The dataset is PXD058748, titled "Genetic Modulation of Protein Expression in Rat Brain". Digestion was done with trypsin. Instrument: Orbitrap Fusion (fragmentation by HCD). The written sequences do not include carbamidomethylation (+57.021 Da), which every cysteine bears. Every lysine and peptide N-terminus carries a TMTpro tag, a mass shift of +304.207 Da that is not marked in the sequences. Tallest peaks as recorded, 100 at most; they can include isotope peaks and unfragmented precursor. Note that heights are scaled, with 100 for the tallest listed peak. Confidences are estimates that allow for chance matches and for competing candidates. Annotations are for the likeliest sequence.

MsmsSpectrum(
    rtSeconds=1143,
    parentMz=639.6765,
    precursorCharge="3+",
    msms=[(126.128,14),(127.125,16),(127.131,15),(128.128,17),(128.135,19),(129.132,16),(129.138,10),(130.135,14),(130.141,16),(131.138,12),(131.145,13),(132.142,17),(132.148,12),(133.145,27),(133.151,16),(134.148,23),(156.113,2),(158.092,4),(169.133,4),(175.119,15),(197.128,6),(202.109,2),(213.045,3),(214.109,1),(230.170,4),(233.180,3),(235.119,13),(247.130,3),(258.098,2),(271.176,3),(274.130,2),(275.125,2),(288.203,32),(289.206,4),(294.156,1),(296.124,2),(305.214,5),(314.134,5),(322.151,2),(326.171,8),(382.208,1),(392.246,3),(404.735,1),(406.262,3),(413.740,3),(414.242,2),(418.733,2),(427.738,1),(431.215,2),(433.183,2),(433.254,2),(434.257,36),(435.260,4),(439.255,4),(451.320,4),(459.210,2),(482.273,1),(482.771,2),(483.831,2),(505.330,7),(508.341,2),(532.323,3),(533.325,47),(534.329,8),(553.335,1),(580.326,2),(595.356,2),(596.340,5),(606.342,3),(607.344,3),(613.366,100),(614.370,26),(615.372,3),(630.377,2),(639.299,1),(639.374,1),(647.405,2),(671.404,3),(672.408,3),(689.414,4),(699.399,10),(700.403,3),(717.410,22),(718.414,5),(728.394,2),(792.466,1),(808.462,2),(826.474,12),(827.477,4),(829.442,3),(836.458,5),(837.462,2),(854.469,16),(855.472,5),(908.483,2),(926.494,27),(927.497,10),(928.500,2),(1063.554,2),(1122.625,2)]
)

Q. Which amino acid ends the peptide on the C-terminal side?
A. That is arginine (R).

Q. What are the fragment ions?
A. 175.119: y1 | 288.203: y2 | 613.366: y5 | 728.394: y6 | 829.442: y7 | 926.494: y8 | 1063.554: y9 | 434.257: b1 | 533.325: b2 | 630.377: b3 | 717.410: b4 | 854.469: b5 | 427.738: b5 2+ | 158.092: y1-NH3 | 271.176: y2-NH3 | 595.356: y5-H2O | 596.340: y5-NH3 | 908.483: y8-H2O | 699.399: b4-H2O | 836.458: b5-H2O | 418.733: b5-H2O 2+ | 406.262: a1 | 505.330: a2 | 689.414: a4 | 826.474: a5 | 169.133: int VP-CO | 197.128: int VP | 235.119: int HP | 247.130: int HH-CO | 275.125: int HH | 296.124: int PTD-H2O | 314.134: int PTD | 322.151: int PSH | 326.171: int PVE | 439.255: int PVEL | 459.210: int PSHH | 639.299: int PTDPVE | 305.214: whole tag | 126.128: reporter | 127.125: reporter | 127.131: reporter | 128.128: reporter | 128.135: reporter | 129.132: reporter | 129.138: reporter | 130.135: reporter | 130.141: reporter | 131.138: reporter | 131.145: reporter | 132.142: reporter | 132.148: reporter | 133.145: reporter | 133.151: reporter | 134.148: reporter | 289.206: y2 M+1 | 435.260: b1 M+1 | 534.329: b2 M+1 | 614.370: y5 M+1 | 615.372: y5 M+2 | 700.403: b4-H2O M+1 | 718.414: b4 M+1 | 827.477: a5 M+1 | 837.462: b5-H2O M+1 | 855.472: b5 M+1 | 927.497: y8 M+1 | 928.500: y8 M+2

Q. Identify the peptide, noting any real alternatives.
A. EVPSHHPTDPVELR [very high]

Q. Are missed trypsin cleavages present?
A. No.

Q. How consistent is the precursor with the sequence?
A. The error is 0.0 ppm relative to the theoretical m/z of 639.6765.

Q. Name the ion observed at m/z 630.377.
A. Ion b3 is the peak at m/z 630.377: the first 3 residues (EVP), charge 1+.

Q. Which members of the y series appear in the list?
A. y1, y2, y5, y6, y7, y8 and y9.